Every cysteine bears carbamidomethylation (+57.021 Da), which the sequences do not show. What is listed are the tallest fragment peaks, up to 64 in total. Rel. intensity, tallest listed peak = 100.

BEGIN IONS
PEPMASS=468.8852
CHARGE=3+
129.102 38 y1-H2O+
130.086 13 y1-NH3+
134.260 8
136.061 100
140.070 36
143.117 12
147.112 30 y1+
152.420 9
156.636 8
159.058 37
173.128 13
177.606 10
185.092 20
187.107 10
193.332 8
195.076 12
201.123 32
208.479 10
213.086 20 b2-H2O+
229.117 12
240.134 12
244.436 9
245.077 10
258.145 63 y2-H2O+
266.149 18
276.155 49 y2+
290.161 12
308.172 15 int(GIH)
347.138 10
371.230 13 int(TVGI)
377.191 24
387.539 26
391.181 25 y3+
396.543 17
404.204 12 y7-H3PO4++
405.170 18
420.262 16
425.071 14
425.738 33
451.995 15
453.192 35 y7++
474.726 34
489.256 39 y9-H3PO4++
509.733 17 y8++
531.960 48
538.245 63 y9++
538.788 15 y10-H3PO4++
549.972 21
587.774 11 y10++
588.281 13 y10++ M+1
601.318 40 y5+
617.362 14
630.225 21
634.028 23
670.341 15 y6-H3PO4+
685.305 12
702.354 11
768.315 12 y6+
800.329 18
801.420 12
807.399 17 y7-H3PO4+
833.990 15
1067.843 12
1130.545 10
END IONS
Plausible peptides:
#1 ETVGIHS(ph)PIDEK: very high, 99%
Theoretical neutral mass: 1403.6334 Da
Error: +0.3 ppm
Neutral mass: 1403.634 Da
Residues the ladder does not order: E1-T2, P8-I9

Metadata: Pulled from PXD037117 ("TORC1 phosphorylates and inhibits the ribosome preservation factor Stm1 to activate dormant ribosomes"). Organisms in this study: Saccharomyces cerevisiae and Homo sapiens. Experimental condition: extract: phosphopeptides (Fe(III)-IMAC enrichment). Note that the instrument was Orbitrap Fusion Lumos.